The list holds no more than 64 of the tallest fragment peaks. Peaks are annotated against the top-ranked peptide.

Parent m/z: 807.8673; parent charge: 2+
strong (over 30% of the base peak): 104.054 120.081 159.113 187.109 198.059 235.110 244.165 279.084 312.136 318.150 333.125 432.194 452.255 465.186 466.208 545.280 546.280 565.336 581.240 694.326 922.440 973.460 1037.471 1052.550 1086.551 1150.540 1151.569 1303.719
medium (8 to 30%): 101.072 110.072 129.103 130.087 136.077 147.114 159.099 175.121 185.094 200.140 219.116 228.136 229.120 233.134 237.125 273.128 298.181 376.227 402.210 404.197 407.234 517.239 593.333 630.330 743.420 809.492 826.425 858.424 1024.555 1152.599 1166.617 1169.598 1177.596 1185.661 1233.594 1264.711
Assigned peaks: y1 +R at 175.12; y4 +SGM[Oxidation] at 466.21; y5 +D at 581.24; y6 +L at 694.33; y8 +DL at 922.44; y9 +D at 1037.47; y10 +I at 1150.54; b2 +SV at 187.11; b3 +M at 318.15; b4 +M[Oxidation] at 465.19; y4-CH4SO at 402.21; y5-CH4SO at 517.24; y6-CH4SO at 630.33; y9-CH4SO at 973.46; y10-CH4SO at 1086.55; y11-CH4SO at 1233.59; a2 at 159.11; immonium M at 104.05
Candidate sequences:
#1 SVMM[Oxidation]IDDLLDSGM[Oxidation]R, almost certain, 99%
Mods: oxidation on M4 and oxidation on M13; Formula: C64H111N17O25S3; Calculated monoisotopic mass: 1613.7099 Da; Error: +6.3 ppm; Explained intensity: 37%; Bond coverage: 9 of 13; Neutral mass: 1613.720 Da; Order not shown by the fragments: S1-V2, D7-L8, S11-M13

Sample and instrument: Organism: Saccharomyces cerevisiae. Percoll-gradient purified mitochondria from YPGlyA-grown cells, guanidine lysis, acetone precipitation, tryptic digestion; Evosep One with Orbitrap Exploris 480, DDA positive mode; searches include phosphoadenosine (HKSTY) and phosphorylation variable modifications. Sample details: material: mitochondria; genotype: fmp40 deletion; method: Orbitrap Exploris 480, DDA positive mode. enzyme=trypsin. Fragmentation method: HCD.